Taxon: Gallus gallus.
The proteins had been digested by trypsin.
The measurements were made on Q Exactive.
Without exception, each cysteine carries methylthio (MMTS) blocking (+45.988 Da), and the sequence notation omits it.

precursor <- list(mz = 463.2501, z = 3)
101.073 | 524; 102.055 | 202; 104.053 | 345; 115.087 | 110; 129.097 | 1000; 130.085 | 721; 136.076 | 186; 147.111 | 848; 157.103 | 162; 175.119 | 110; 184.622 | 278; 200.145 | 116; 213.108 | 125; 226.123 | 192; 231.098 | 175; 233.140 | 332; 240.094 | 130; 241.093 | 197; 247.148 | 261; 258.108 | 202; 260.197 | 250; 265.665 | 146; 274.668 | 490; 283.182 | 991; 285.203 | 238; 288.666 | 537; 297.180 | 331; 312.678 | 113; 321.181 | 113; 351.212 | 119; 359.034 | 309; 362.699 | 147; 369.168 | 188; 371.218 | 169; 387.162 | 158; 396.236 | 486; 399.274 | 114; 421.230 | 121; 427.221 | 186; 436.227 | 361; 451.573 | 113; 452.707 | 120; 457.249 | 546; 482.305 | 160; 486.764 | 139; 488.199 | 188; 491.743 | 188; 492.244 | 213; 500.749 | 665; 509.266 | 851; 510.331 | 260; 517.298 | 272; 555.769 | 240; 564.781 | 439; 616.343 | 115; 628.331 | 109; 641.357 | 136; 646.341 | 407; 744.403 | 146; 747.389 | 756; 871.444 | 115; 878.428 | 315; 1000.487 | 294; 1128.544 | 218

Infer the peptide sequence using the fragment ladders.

Precursor m/z 463.2501 at 3+ works out to 1386.728 Da neutral mass.

y ladder as read from the C-terminus, with water plus a proton (19.018) as the base:
y1 147.111: +128.093 = K
y2 260.197: +113.086 = L/I
y4 517.298: +257.101 = a mass that would fit A + W, or E + Q
y5 646.341: +129.043 = E
y6 747.389: +101.048 = T
y7 878.428: +131.039 = M
Delta mass, final y ion to intact peptide (MH+): 509.31 = an unresolved gap

The b series is read from the N-terminus and starts from a proton (1.007):
b2 285.203: +284.196 = a mass that would fit K + R
b(n) 641.357: +356.154 = an unresolved gap
b(n) 871.444: +230.087 = a mass that would fit E + T
b(n) 1000.487: +129.043 = E
b(n) 1128.544: +128.057 = Q
Subtract the last b ion from the whole peptide (MH+, less water): 241.18 = a mass that would fit K + L/I

The complement of y 878.428 lies 225.11 from b 285.203: a mass that would fit P + Q

Result: [284.196][225.11]MTEEQLK, incomplete where a mass is shown. Read L as L or I.

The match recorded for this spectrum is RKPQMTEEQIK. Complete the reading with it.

The gap of 284.196 is RK, calculated 284.196.
The gap of 225.11 is PQ, calculated 225.111.
The whole peptide comes to 1386.729 Da, against 1386.728 measured.

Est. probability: 99%
Ion assignments:
ion	m/z
E immonium	102.06
M immonium	104.05
y1-NH3	130.09
y1	147.11
internal TE	231.10
b4-NH3^2	247.15
internal EQ	258.11
y2	260.20
b2	285.20
b5^2	321.18
b6-H2O^2	362.70
b7-H2O^2	427.22
b7^2	436.23
precursor-H2O^3	457.25
internal TEEQ	488.20
b8-H2O^2	491.74
b8-H2O^2 M+1	492.24
b8^2	500.75
y4	517.30
b9-H2O^2	555.77
b9^2	564.78
y5-H2O	628.33
b5	641.36
y5	646.34
y6	747.39
b7	871.44
y7	878.43
b8	1000.49
b9	1128.54